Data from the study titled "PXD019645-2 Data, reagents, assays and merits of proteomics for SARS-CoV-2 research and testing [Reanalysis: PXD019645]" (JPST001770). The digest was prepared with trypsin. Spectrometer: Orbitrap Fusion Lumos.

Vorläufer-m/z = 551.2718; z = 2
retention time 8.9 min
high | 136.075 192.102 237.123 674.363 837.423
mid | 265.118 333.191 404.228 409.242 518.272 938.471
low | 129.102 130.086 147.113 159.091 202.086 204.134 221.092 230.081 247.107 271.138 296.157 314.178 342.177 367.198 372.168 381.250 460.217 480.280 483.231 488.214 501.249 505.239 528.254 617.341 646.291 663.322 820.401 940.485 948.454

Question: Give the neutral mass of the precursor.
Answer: In daltons, 1100.529, from (m/z − 1.00728) × 2.

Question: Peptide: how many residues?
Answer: A total of 9 residues.

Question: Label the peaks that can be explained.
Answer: 129.102 [y1-H2O] | 130.086 [y1-NH3] | 136.075 [Y immonium] | 147.113 [y1] | 159.091 [W immonium] | 221.092 [internal YG] | 237.123 [a2] | 247.107 [b2-H2O] | 265.118 [b2] | 271.138 [internal GVN] | 333.191 [y2] | 342.177 [internal GVNA] | 372.168 [internal NAW] | 404.228 [y3] | 501.249 [y4-NH3] | 518.272 [y4] | 617.341 [y5] | 674.363 [y6] | 820.401 [y7-NH3] | 837.423 [y7] | 938.471 [y8]

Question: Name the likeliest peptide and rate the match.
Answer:
  YTYGVNAWK - 0.99